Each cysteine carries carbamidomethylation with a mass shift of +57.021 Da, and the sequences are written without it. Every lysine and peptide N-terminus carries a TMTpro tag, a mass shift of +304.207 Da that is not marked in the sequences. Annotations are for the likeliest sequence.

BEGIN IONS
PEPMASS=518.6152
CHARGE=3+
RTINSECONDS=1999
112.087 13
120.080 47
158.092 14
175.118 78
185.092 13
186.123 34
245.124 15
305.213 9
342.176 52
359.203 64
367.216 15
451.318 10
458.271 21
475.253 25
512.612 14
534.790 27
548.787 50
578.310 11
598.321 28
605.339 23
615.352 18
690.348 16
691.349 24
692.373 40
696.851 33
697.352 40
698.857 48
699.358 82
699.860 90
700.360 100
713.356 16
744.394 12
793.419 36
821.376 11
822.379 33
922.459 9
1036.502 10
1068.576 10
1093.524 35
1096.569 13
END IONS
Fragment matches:
y1 175.12
y3 359.20
y3-NH3 342.18
b7^2+ 548.79
imm(F) 120.08
y6 692.37
y7 793.42
y10 1093.52
b8^2+ 598.32
b6^2+ 475.25
y5 605.34
y4 458.27
b3-NH3 615.35
y2-NH3 245.12
y1-NH3 158.09
p-H2O^3+ 512.61
int(PS) 185.09
b7 1096.57
imm(R-NH3) 112.09
b4-NH3 744.39
y9 1036.50
a7 1068.58
y8 922.46
cleaved tag 305.21
Proposed sequence: RGNETSFVPSR, probability 0.99
Mods: only the fixed ones
Precursor error: -2.9 ppm
Matched intensity: 52%
Bond coverage: 9 of 10
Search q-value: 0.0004
From protein: Myosin-11 (MYH11, P35749)
Precursor neutral mass: 1552.824 Da
Stretches of unproven order: P9-S10

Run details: The origin of the sample is Homo sapiens. The digest was prepared with trypsin. Measured on Orbitrap Exploris 480 (HCD).